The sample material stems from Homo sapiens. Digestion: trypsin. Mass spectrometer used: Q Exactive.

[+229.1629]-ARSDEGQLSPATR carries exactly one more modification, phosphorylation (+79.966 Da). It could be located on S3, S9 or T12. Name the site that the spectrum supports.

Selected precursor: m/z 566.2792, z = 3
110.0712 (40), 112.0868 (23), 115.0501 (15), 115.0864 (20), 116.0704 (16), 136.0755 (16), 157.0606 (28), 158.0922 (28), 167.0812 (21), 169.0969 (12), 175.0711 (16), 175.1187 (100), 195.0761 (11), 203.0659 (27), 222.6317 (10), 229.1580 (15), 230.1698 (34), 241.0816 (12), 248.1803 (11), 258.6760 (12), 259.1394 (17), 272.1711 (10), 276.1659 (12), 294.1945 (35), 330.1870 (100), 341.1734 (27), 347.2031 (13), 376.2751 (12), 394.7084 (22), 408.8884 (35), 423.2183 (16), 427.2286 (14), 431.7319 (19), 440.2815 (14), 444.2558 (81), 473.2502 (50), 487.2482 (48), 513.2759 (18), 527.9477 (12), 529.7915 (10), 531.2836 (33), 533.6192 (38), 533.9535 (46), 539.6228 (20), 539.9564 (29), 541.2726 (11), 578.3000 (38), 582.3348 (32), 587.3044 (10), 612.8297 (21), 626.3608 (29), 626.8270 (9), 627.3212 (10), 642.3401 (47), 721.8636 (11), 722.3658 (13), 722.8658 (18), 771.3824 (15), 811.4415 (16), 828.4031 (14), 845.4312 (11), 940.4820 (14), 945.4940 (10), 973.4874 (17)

Site: S9. Peptide: [+229.1629]-ARSDEGQLS[+79.9663]PATR. Evidence: y_2 at 276.1659, y_3 at 347.2031 and y_4 at 444.2558. Fits S9. Does not fit T12. Placement on S9 fits b_4 2+ at 330.1870, b_5 2+ at 394.7084 and b_7 2+ at 487.2482; placement on S3 does not.

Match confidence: 0.99
Peak assignments:
m/z 330.1870: b_4 2+
m/z 175.1187: y_1
m/z 444.2558: y_4
m/z 487.2482: b_7 2+
m/z 642.3401: b_4-NH3
m/z 533.9535: parent-H3PO4 3+ 13C
m/z 578.3000: b_9-H3PO4 2+
m/z 533.6192: parent-H3PO4 3+
m/z 230.1698: cleaved tag
m/z 626.3608: y_6-H3PO4
m/z 158.0922: y_1-NH3
m/z 203.0659: int(SD)
m/z 112.0868: R-NH3 immonium
m/z 394.7084: b_5 2+
m/z 513.2759: y_5-H3PO4
m/z 973.4874: b_7
m/z 259.1394: y_2-NH3
m/z 423.2183: b_6 2+
m/z 811.4415: y_8-H3PO4
m/z 175.0711: int(SD-CO)
m/z 771.3824: b_5-NH3
m/z 229.1580: b_2 2+
m/z 940.4820: y_9-H3PO4
m/z 427.2286: y_4-NH3
m/z 828.4031: b_6-NH3
m/z 440.2815: b_2-NH3
m/z 347.2031: y_3
m/z 276.1659: y_2
m/z 169.0969: int(PA)
m/z 845.4312: b_6
m/z 222.6317: y_4 2+
m/z 945.4940: a_7
m/z 626.8270: b_10-H3PO4 2+